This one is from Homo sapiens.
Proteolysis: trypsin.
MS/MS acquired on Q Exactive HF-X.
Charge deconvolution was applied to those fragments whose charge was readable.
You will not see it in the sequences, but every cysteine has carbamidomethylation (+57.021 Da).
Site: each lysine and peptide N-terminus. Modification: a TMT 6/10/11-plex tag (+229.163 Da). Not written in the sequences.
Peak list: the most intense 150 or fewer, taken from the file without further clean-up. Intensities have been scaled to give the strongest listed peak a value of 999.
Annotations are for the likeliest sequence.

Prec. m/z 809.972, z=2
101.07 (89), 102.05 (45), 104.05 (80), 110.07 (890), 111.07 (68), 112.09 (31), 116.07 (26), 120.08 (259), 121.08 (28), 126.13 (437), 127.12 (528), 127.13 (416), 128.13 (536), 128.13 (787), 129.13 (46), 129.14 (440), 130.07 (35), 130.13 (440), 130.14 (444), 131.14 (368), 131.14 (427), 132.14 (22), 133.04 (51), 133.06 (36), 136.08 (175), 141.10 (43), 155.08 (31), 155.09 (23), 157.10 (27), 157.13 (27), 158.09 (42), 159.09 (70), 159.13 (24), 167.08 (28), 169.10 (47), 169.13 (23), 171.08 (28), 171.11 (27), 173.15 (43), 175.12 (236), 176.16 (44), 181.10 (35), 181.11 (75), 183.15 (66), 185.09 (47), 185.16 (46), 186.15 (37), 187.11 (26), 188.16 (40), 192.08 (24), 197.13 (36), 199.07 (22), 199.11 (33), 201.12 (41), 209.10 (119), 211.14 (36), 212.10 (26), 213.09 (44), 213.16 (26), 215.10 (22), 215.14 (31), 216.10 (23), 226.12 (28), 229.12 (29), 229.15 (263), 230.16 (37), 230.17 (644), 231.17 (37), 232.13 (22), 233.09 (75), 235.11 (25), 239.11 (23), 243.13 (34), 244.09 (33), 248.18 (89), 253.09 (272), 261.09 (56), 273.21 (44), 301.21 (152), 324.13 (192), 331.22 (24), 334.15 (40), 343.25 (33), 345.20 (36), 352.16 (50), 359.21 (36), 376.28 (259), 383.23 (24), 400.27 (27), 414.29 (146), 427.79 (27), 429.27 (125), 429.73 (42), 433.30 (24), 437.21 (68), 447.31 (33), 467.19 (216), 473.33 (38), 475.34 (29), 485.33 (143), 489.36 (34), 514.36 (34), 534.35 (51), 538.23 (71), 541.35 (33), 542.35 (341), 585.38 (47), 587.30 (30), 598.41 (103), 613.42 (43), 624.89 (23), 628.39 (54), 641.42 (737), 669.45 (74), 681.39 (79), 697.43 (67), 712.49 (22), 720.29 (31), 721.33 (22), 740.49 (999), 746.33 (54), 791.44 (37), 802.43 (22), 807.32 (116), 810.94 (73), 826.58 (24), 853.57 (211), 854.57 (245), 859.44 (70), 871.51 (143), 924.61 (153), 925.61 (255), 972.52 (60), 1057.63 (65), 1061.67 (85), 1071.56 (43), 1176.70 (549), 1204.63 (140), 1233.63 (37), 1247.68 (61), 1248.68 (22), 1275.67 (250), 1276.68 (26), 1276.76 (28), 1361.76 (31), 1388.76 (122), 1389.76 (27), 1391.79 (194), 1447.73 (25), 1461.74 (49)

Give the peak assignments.
229.15 y2+
301.21 b1+
429.27 b2+
542.35 b3+
641.42 b4+
740.49 b5+
853.57 b6+
924.61 b7+
1061.67 b8+
1176.70 b9+
211.14 y2-H2O+
273.21 a1+
514.36 a3+
613.42 a4+
712.49 a5+
324.13 internal AHD
352.16 internal HDV
437.21 internal IAHD
467.19 internal HDVD
101.07 imm. Q
110.07 imm. H
230.17 tag ion
126.13 reporter ion
127.12 reporter ion
127.13 reporter ion
128.13 reporter ion
128.13 reporter ion
129.13 reporter ion
129.14 reporter ion
130.13 reporter ion
130.14 reporter ion
131.14 reporter ion
131.14 reporter ion
111.07 imm. H 13C
132.14 reporter ion 13C
230.16 y2+ 13C
231.17 tag ion 13C

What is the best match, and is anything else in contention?
AQLVVIAHDVDPI
How sure: 0.99
Alternative assignments: none

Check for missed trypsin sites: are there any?
It has none.

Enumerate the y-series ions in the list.
y2.

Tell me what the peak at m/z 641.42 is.
That peak, m/z 641.42, is b4+: the first 4 residues (AQLV), charge 1+.